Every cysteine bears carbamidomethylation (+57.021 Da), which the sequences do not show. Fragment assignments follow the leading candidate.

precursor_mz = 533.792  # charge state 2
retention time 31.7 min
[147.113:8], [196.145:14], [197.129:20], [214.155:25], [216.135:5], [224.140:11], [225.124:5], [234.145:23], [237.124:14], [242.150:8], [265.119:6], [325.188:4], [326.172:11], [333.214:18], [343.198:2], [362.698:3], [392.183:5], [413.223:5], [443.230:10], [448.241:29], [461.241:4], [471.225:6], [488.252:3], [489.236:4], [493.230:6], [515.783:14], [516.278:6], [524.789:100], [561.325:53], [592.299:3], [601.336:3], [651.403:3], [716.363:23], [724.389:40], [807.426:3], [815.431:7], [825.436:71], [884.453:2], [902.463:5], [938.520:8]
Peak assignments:
y(1) +K: 147.113
y(2) +S: 234.145
y(3) +V: 333.214
y(4) +D: 448.241
y(5) +L: 561.325
y(6) +Y: 724.389
y(6)++: 362.698
y(7) +T: 825.436
y(7)++: 413.223
y(8) +L: 938.520
b(2) +QL: 242.150
b(3) +T: 343.198
y(2)-H2O: 216.135
y(7)-H2O: 807.426
b(2)-H2O: 224.140
b(2)-NH3: 225.124
b(3)-H2O: 325.188
b(3)-NH3: 326.172
b(4)-H2O: 488.252
b(4)-NH3: 489.236
b(5)-H2O: 601.336
b(6)-H2O: 716.363
b(7)-H2O: 815.431
b(8)-H2O: 902.463
a(2): 214.155
parent-H2O++: 524.789
internal-TY-CO: 237.124
internal-TY: 265.119
internal-YLD: 392.183
internal-TYLD: 493.230
Peptide: QLTYLDVSK - 0.99
Molecular formula: C48H79N11O16 | Calculated monoisotopic mass: 1065.5706 Da | Bonds covered: 8 of 8 | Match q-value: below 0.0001 | Precursor neutral mass: 1065.569 Da

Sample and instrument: The study's record names Homo sapiens and Mus musculus. The enzyme used for digestion was trypsin. The instrument in this experiment was Orbitrap Fusion Lumos; ions were fragmented by HCD.